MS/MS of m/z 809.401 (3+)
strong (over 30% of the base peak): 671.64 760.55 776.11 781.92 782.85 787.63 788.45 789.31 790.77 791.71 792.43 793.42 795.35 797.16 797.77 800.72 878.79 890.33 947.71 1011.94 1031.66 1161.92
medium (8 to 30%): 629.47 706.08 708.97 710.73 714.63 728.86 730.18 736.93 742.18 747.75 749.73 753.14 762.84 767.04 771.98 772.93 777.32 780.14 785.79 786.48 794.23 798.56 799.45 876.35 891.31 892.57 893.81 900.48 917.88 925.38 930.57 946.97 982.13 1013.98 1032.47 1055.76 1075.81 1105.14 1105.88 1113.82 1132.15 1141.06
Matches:
  EM(ox)ASVLLSALYADVM(ox)EPDQLAK, 0.90
Mods: oxidation on M2 and oxidation on M15 | Molecular formula: C105H172N24O37S2 | Theoretical neutral mass: 2425.1757 Da | Intensity explained: 19% | Backbone bonds with an ion: 8 of 21 | Order taken from the database: E1-M2, A3-L7, A9-L10, Y11-A12, D13-V14, P17-K22
Annotation: 671.64 -> y6 | 800.72 -> y7 | 947.71 -> y8 | 1161.92 -> y10 | 790.77 -> y14^2+ | 1075.81 -> y20^2+ | 760.55 -> b7 | 1031.66 -> b10 | 878.79 -> b16^2+ | 629.47 -> b6-18 | 1032.47 -> b10 isotope

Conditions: The sample analysed here came from Selaginella moellendorffii. Recorded for this sample: run type: fraction series; material: green tissue; extract: native protein extract, size exclusion chromatography; fraction: SEC fraction 20. Protein digestion was performed with trypsin. MS instrument: Orbitrap Fusion Lumos. MS2 resolution: low (0.5 m/z tolerance).